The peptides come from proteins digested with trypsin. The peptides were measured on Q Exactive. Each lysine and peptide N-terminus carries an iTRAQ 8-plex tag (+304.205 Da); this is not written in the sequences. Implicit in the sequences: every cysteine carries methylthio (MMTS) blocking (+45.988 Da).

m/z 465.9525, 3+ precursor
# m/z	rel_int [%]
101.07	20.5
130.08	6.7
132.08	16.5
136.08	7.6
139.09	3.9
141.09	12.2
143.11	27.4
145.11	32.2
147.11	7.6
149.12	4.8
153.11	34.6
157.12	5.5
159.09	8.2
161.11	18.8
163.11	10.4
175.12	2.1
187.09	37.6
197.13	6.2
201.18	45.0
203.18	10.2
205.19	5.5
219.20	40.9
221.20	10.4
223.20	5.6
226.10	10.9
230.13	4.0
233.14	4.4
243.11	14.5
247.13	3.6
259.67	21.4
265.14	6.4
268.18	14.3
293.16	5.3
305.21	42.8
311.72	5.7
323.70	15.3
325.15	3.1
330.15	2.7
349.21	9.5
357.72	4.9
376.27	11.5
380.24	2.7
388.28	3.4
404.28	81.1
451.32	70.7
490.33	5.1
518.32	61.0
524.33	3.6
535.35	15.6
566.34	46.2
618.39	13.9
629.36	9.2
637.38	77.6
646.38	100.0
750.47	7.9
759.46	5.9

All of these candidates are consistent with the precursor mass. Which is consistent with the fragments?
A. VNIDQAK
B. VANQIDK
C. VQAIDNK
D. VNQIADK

Candidate D. For the b and y ions, the match counts are 3 for A, 3 for B, 2 for C and 8 for D.

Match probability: 0.99
Marked peaks:
- intact tag, 305.21
- b1, 404.28
- y1, 451.32
- a2, 490.33
- b2, 518.32
- y2, 566.34
- a3, 618.39
- b3-NH3, 629.36
- y3, 637.38
- b3, 646.38
- y4, 750.47
- b4, 759.46